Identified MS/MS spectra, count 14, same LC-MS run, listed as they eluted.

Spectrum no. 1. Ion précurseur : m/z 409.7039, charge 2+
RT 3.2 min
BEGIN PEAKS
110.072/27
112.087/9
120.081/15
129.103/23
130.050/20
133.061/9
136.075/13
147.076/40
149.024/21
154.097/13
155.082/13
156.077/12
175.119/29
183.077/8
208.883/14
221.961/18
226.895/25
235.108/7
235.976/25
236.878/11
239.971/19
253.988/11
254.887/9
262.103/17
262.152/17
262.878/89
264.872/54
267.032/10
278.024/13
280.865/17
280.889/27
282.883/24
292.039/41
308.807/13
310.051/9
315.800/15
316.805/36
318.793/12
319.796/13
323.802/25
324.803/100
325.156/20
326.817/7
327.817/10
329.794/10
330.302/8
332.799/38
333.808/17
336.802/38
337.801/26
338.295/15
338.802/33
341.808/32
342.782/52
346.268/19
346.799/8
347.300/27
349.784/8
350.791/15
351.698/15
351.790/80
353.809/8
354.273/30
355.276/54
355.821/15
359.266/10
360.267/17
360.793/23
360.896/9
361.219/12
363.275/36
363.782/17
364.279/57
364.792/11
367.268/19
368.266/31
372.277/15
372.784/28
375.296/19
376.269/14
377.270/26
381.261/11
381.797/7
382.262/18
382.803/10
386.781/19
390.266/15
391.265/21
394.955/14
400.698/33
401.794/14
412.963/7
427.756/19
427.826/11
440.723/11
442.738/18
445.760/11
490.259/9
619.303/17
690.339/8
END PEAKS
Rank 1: QAEEVSR (probable, 90%)
Order not fixed by the main ion series: none
Peak assignments: 112.087 is R-NH3 immonium, 175.119 is y1, 183.077 is b2-NH3, 262.152 is y2, 361.219 is y3, 400.698 is prec-H2O++, 490.259 is y4, 619.303 is y5, 690.339 is y6

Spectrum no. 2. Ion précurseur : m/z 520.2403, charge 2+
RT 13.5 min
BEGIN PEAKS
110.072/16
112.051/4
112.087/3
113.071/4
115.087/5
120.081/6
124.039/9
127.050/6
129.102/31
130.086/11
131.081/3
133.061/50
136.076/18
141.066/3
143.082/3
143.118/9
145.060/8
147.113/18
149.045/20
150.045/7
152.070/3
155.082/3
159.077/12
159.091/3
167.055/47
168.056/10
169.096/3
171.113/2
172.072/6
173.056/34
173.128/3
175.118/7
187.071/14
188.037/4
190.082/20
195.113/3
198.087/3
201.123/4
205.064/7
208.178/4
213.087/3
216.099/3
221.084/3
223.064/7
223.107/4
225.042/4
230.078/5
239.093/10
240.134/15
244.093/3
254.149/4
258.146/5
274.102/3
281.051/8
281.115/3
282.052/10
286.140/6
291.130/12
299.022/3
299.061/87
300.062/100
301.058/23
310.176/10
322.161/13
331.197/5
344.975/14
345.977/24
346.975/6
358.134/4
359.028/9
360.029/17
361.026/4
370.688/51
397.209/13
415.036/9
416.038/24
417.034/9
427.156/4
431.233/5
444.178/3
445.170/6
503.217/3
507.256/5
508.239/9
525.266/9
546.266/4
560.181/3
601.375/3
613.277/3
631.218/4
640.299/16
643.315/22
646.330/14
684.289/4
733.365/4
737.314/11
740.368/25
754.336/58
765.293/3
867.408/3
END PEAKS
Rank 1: DGINDQSYK (confident, 99%)
Organism: Verticillium dahliae | Order not fixed by the main ion series: D1-G2
Peak assignments: 129.102 is y1-H2O, 130.086 is y1-NH3, 136.076 is Y immonium, 145.060 is a2, 147.113 is y1, 173.056 is b2, 258.146 is a3, 286.140 is b3, 310.176 is y2, 358.134 is int(NDQ), 397.209 is y3, 445.170 is int(NDQS), 507.256 is y4-H2O, 508.239 is y4-NH3, 525.266 is y4, 640.299 is y5, 737.314 is y6-NH3, 754.336 is y6

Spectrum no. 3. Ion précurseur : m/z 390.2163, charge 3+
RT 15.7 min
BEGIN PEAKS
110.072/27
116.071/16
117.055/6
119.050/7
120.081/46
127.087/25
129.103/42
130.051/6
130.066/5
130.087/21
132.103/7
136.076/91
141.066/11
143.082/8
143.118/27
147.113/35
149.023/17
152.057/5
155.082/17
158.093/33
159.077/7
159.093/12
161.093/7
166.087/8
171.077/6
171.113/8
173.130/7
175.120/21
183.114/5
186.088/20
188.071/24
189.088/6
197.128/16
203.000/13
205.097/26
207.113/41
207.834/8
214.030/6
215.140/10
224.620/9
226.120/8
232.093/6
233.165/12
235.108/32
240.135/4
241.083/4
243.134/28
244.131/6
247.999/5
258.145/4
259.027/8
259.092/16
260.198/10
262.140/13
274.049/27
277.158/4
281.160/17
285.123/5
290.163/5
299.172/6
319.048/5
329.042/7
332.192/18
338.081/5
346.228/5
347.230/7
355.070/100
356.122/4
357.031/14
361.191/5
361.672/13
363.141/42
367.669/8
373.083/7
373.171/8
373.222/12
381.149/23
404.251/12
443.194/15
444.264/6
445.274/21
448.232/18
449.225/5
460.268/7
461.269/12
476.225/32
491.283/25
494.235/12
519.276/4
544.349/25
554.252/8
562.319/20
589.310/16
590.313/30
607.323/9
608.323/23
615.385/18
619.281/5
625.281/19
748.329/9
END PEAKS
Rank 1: ENHIIASGSIK (confident, 99%)
Order not fixed by the main ion series: E1-H3
Peak assignments: 110.072 is H immonium, 129.103 is y1-H2O, 130.087 is y1-NH3, 147.113 is y1, 260.198 is y2, 347.230 is y3, 363.141 is b3-H2O, 381.149 is b3, 404.251 is y4, 476.225 is b4-H2O, 491.283 is y5, 494.235 is b4, 562.319 is y6, 589.310 is b5-H2O, 607.323 is b5

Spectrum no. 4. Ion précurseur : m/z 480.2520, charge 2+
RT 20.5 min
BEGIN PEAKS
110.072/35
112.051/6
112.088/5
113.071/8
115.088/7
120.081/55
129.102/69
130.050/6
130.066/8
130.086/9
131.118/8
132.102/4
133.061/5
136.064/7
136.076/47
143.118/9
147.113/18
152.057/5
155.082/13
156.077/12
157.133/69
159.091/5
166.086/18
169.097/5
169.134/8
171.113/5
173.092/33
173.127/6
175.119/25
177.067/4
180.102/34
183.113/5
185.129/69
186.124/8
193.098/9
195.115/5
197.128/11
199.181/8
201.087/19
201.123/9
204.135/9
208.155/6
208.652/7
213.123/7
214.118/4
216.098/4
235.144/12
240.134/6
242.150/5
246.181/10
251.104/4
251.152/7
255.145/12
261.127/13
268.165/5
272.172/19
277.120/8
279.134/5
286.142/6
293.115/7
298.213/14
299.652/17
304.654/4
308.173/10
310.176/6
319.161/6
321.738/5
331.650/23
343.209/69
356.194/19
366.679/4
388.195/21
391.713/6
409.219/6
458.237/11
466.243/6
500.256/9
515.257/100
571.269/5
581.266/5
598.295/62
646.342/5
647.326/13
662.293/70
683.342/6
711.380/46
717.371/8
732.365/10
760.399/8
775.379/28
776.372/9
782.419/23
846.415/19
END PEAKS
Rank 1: LALM(ox)GDAPR (confident, 99%)
Order not fixed by the main ion series: none
Peak assignments: 112.088 is R-NH3 immonium, 157.133 is a2, 175.119 is y1, 185.129 is b2, 255.145 is y2-NH3, 272.172 is y2, 298.213 is b3, 299.652 is y6-CH4SO++, 331.650 is y6++, 343.209 is y3, 356.194 is y7-CH4SO++, 388.195 is y7++, 458.237 is y4, 515.257 is y5, 598.295 is y6-CH4SO, 662.293 is y6, 711.380 is y7-CH4SO, 775.379 is y7, 782.419 is y8-CH4SO, 846.415 is y8

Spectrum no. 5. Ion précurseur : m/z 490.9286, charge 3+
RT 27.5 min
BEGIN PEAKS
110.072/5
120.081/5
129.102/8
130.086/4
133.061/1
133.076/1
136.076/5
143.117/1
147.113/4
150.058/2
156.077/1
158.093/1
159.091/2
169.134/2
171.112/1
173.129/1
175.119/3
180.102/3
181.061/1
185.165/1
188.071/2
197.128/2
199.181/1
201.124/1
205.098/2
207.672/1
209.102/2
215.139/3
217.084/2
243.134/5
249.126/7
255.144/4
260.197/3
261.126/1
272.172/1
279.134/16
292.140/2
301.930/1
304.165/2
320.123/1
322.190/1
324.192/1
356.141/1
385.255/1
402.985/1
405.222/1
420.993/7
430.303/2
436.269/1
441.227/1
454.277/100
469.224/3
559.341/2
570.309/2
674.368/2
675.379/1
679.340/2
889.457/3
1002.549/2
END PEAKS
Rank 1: IM(ox)AHLSQDEGLLK (probable, 90%)
Order not fixed by the main ion series: S6-Q7, G10-L11
Peak assignments: 110.072 is H immonium, 129.102 is y1-H2O, 130.086 is y1-NH3, 147.113 is y1, 197.128 is b2-CH4SO, 260.197 is y2, 261.126 is b2, 304.165 is a3, 405.222 is b4-CH4SO, 430.303 is y4, 441.227 is a4, 469.224 is b4, 559.341 is y5, 570.309 is y10++, 674.368 is y6, 679.340 is y12++, 889.457 is y8, 1002.549 is y9

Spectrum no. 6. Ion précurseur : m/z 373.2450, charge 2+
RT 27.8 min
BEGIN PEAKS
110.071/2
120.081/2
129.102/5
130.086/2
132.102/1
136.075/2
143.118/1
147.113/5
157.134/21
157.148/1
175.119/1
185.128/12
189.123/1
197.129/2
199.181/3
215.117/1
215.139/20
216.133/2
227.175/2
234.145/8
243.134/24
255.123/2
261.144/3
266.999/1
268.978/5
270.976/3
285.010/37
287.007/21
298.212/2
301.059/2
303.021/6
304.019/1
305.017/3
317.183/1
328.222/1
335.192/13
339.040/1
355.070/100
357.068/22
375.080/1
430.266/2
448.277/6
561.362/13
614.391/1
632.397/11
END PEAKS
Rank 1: LALLTSK (confident, 99%)
Order not fixed by the main ion series: none
Peak assignments: 129.102 is y1-H2O, 130.086 is y1-NH3, 147.113 is y1, 157.134 is a2, 185.128 is b2, 216.133 is y2-H2O, 234.145 is y2, 298.212 is b3, 317.183 is y3-H2O, 328.222 is int(LLT), 335.192 is y3, 430.266 is y4-H2O, 448.277 is y4, 561.362 is y5, 614.391 is y6-H2O, 632.397 is y6

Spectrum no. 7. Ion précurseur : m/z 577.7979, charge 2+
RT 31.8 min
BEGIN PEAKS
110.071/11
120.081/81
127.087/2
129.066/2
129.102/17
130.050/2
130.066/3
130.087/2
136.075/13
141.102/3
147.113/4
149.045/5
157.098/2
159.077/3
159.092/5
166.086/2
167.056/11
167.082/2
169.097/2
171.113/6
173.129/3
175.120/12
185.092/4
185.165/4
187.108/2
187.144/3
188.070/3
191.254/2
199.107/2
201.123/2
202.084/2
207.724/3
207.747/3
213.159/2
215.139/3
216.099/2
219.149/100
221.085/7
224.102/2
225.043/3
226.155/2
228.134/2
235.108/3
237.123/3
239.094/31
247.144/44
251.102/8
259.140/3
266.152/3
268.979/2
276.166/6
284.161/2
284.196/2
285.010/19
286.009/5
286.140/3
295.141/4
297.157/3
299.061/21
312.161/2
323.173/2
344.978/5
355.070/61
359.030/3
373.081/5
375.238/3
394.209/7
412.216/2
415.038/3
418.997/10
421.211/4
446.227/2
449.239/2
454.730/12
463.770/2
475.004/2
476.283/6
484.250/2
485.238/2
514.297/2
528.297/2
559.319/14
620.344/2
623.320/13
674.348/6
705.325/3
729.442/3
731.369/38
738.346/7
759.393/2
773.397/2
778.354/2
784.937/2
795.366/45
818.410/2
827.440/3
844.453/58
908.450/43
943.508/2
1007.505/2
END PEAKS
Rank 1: FVLGDM(ox)TVTR (confident, 99%)
Order not fixed by the main ion series: F1-V2
Peak assignments: 120.081 is F immonium, 171.113 is int(LG), 173.129 is int(TV-CO), 175.120 is y1, 185.165 is int(VL-CO), 201.123 is int(TV), 213.159 is int(VL), 219.149 is a2, 247.144 is b2, 259.140 is y2-NH3, 276.166 is y2, 286.140 is int(LGD), 312.161 is y5++, 375.238 is y3, 454.730 is y8++, 476.283 is y4, 559.319 is y5-CH4SO, 623.320 is y5, 674.348 is y6-CH4SO, 731.369 is y7-CH4SO, 738.346 is y6, 795.366 is y7, 844.453 is y8-CH4SO, 908.450 is y8

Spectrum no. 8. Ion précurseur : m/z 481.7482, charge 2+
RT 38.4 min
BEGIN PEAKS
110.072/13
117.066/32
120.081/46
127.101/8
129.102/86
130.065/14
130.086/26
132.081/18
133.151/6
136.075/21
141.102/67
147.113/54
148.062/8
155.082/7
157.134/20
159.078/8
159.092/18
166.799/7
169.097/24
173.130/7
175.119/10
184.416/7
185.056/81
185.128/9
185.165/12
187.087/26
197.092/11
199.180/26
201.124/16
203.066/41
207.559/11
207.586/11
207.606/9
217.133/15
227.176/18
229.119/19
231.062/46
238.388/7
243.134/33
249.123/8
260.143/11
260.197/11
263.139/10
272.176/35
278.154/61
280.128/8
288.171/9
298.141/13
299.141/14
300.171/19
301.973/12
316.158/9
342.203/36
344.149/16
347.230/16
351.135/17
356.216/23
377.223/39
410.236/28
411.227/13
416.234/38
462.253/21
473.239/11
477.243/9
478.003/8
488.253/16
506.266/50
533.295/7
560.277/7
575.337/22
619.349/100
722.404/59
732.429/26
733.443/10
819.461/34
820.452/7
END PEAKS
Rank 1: DDIIEVMK (confident, 99%)
Order not fixed by the main ion series: none
Peak assignments: 129.102 is y1-H2O, 130.086 is y1-NH3, 147.113 is y1, 203.066 is a2, 231.062 is b2, 260.143 is y2-H2O, 278.154 is y2, 342.203 is int(DII), 344.149 is b3, 356.216 is int(IIE), 377.223 is y3, 473.239 is prec-NH3++, 488.253 is y4-H2O, 506.266 is y4, 619.349 is y5, 732.429 is y6

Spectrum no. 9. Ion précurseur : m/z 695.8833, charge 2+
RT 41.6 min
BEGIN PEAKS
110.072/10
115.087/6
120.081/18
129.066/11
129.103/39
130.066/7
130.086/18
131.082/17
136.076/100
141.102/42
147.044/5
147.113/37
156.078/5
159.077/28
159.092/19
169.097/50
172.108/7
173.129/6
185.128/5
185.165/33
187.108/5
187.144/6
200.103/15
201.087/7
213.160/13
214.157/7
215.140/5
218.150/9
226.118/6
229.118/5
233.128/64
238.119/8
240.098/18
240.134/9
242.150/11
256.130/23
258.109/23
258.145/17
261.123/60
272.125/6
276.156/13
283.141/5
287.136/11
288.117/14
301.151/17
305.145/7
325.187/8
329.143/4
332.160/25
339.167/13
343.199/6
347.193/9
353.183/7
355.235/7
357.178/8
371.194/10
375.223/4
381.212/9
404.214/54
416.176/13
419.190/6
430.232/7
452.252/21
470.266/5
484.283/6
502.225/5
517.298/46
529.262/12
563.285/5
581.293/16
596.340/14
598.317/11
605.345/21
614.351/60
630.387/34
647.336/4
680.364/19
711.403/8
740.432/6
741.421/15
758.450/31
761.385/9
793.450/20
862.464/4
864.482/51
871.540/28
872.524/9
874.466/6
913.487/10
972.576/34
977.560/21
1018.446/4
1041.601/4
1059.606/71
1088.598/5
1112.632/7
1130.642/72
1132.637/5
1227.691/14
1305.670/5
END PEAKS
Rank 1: YPASTLQILGAEK (confident, 99%)
Order not fixed by the main ion series: T5-Q7
Peak assignments: 129.066 is int(GA), 129.103 is y1-H2O, 130.086 is y1-NH3, 131.082 is int(AS-CO), 136.076 is Y immonium, 141.102 is int(PA-CO), 147.113 is y1, 159.077 is int(AS), 169.097 is int(PA), 187.144 is int(TL-CO), 201.087 is int(AE), 214.157 is int(LQ-CO), 215.140 is int(TL), 233.128 is a2, 238.119 is int(PAS-H2O), 240.098 is int(GAE-H2O), 242.150 is int(LQ), 256.130 is int(PAS), 258.109 is int(GAE), 258.145 is y2-H2O, 261.123 is b2, 276.156 is y2, 325.187 is int(TLQ-H2O), 332.160 is b3, 343.199 is int(TLQ), 347.193 is y3, 355.235 is int(LQI), 357.178 is int(PAST), 371.194 is int(LGAE), 404.214 is y4, 419.190 is b4, 430.232 is int(STLQ), 502.225 is b5-H2O, 517.298 is y5, 598.317 is int(PASTLQ), 605.345 is y12-H2O++, 614.351 is y12++, 630.387 is y6, 740.432 is y7-H2O, 741.421 is y7-NH3, 761.385 is b7, 874.466 is b8, 972.576 is y9, 1041.601 is y10-H2O, 1059.606 is y10, 1112.632 is y11-H2O, 1130.642 is y11, 1227.691 is y12

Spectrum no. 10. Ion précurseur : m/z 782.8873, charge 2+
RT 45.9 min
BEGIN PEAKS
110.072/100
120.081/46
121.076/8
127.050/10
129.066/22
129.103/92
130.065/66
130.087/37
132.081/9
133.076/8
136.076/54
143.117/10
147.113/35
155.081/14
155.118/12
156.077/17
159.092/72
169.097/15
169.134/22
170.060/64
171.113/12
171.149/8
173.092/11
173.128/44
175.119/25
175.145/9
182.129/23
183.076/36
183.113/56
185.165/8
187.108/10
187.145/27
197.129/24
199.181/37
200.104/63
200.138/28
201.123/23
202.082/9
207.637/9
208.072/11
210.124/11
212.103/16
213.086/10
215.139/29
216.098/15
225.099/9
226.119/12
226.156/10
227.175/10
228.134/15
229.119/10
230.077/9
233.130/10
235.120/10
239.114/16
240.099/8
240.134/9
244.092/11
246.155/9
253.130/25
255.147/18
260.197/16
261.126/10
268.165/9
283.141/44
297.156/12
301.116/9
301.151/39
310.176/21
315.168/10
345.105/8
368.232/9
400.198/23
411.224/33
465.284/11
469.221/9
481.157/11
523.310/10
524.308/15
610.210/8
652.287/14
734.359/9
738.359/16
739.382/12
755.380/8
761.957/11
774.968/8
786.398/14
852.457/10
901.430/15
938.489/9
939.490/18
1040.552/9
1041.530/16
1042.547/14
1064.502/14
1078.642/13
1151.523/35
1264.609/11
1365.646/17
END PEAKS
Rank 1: AQTISYDDFITYK (confident, 99%)
Order not fixed by the main ion series: A1-Q2, D8-F9
Peak assignments: 120.081 is F immonium, 129.103 is y1-H2O, 130.087 is y1-NH3, 136.076 is Y immonium, 147.113 is y1, 183.076 is b2-NH3, 200.104 is b2, 283.141 is b3-H2O, 301.151 is b3, 310.176 is y2, 411.224 is y3, 481.157 is int(SYDD), 524.308 is y4, 738.359 is y12-H2O++, 786.398 is y6, 901.430 is y7, 1064.502 is y8, 1151.523 is y9, 1264.609 is y10, 1365.646 is y11

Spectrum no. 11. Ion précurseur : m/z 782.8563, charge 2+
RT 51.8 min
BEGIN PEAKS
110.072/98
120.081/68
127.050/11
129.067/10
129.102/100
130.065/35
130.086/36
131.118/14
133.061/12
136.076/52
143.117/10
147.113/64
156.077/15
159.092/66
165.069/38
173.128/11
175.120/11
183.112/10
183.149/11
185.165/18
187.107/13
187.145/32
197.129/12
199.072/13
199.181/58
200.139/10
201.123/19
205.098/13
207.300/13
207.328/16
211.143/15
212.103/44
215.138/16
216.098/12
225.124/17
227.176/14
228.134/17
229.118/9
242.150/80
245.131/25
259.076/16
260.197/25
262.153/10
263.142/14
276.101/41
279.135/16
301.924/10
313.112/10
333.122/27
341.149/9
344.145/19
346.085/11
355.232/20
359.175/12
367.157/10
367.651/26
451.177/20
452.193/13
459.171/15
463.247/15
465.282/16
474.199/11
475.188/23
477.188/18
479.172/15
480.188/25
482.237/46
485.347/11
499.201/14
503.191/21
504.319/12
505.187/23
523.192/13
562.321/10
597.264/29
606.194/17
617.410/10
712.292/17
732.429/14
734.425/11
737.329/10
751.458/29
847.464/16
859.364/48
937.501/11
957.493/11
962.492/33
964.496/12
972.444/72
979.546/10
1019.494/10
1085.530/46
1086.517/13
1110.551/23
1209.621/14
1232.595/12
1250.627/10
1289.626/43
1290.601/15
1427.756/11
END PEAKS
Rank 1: M(ox)QGFIIFDDYGSR (confident, 99%)
Order not fixed by the main ion series: M1-Q2, Y10-G11
Peak assignments: 120.081 is F immonium, 136.076 is Y immonium, 175.120 is y1, 212.103 is b2-CH4SO, 259.076 is b2-NH3, 262.153 is y2, 276.101 is b2, 333.122 is b3, 480.188 is b4, 482.237 is y4, 597.264 is y5, 712.292 is y6, 859.364 is y7, 972.444 is y8, 1085.530 is y9, 1232.595 is y10, 1289.626 is y11

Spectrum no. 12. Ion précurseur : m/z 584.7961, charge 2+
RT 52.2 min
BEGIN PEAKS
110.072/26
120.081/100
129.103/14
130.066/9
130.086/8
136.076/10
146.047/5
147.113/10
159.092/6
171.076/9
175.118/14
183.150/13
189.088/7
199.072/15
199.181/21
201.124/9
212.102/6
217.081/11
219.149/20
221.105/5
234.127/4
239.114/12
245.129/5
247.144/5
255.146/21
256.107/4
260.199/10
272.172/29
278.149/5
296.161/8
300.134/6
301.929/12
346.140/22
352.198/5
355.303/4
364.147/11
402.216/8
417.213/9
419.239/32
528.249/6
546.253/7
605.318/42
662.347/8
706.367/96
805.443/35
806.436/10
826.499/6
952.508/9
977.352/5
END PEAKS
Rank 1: ESFVTWFPR (confident, 99%)
Organism: Verticillium dahliae | Order not fixed by the main ion series: E1-S2
Peak assignments: 120.081 is F immonium, 159.092 is W immonium, 175.118 is y1, 189.088 is a2, 199.072 is b2-H2O, 201.124 is int(VT), 217.081 is b2, 219.149 is int(FV-CO), 245.129 is int(FP), 247.144 is int(FV), 255.146 is y2-NH3, 272.172 is y2, 346.140 is b3-H2O, 364.147 is b3, 402.216 is y3-NH3, 419.239 is y3, 546.253 is b5-H2O, 605.318 is y4, 706.367 is y5, 805.443 is y6, 952.508 is y7

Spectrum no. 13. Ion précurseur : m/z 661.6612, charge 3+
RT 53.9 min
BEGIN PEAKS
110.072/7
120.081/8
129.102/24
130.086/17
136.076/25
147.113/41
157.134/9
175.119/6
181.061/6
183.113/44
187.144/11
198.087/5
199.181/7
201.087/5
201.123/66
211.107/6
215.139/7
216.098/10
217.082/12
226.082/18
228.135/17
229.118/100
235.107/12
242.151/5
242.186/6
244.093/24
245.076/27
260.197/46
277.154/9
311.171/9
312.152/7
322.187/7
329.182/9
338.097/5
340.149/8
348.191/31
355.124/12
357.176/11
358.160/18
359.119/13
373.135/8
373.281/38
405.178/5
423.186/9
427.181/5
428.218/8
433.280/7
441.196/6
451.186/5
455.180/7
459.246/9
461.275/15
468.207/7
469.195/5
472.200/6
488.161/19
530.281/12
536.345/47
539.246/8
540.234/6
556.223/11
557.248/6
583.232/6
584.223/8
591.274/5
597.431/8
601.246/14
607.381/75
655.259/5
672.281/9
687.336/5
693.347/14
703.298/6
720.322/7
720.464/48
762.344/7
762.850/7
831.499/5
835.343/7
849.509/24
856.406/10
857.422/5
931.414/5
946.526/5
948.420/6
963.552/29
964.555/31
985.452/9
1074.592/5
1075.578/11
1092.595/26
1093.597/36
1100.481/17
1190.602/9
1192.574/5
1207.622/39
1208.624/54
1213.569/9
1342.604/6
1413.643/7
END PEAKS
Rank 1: INTLQAEIDEYYAHFR (probable, 90%)
Order not fixed by the main ion series: I1-N2, L4-Q5
Peak assignments: 110.072 is H immonium, 120.081 is F immonium, 136.076 is Y immonium, 175.119 is y1, 211.107 is b2-NH3, 228.135 is b2, 311.171 is b3-H2O, 312.152 is b3-NH3, 322.187 is y2, 329.182 is b3, 459.246 is y3, 530.281 is y4, 693.347 is y5, 762.344 is y12-H2O++, 762.850 is y12-H2O++ iso1, 856.406 is y6, 985.452 is y7, 1100.481 is y8, 1213.569 is y9, 1342.604 is y10, 1413.643 is y11
Probably co-isolated: IDENEIAYLLK, 2+, precursor 660.86. Ions: 147.113 is y1, 229.118 is b2, 260.197 is y2, 358.160 is b3, 373.281 is y3, 472.200 is b4, 536.345 is y4, 601.246 is b5, 607.381 is y5, 720.464 is y6, 849.509 is y7, 963.552 is y8, 1092.595 is y9, 1207.622 is y10

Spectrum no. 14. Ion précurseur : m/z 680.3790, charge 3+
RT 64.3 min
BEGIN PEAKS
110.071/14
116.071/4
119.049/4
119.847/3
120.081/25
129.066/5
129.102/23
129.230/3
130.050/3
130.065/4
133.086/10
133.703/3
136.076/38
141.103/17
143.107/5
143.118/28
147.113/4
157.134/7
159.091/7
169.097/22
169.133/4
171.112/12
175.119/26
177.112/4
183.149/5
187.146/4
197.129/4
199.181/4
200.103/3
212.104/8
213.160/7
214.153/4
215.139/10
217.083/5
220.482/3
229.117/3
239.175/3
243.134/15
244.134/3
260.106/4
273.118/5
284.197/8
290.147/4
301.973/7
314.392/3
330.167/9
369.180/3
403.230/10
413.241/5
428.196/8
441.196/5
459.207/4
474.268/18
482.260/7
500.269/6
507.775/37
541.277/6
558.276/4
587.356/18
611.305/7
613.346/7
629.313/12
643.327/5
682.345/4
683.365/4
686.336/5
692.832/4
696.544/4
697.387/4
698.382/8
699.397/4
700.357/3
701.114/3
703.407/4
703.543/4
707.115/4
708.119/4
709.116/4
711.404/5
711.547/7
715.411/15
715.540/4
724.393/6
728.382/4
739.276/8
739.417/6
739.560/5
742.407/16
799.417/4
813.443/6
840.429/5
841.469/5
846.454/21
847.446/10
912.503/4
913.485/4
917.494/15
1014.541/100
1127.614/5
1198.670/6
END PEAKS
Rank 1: GIIESELVAIPAMQLALDR (confident, 99%)
Order not fixed by the main ion series: G1-I2
Peak assignments: 141.103 is int(PA-CO), 143.118 is a2, 169.097 is int(PA), 171.112 is b2, 175.119 is y1, 213.160 is int(LV), 215.139 is int(IE-CO), 217.083 is int(ES), 229.117 is int(LD), 243.134 is int(IE), 260.106 is int(MQ), 273.118 is y2-NH3, 284.197 is b3, 290.147 is y2, 330.167 is int(IES), 403.230 is y3, 413.241 is b4, 428.196 is int(PAMQ), 459.207 is int(IESE), 474.268 is y4, 482.260 is b5-H2O, 500.269 is b5, 507.775 is y9++, 587.356 is y5, 611.305 is b6-H2O, 629.313 is b6, 698.382 is y6-NH3, 715.411 is y6, 724.393 is b7-H2O, 742.407 is b7, 841.469 is b8, 846.454 is y7, 912.503 is b9, 917.494 is y8, 1014.541 is y9, 1127.614 is y10, 1198.670 is y11

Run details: Peptides were produced with trypsin as the protease. Setup: Q Exactive, HCD.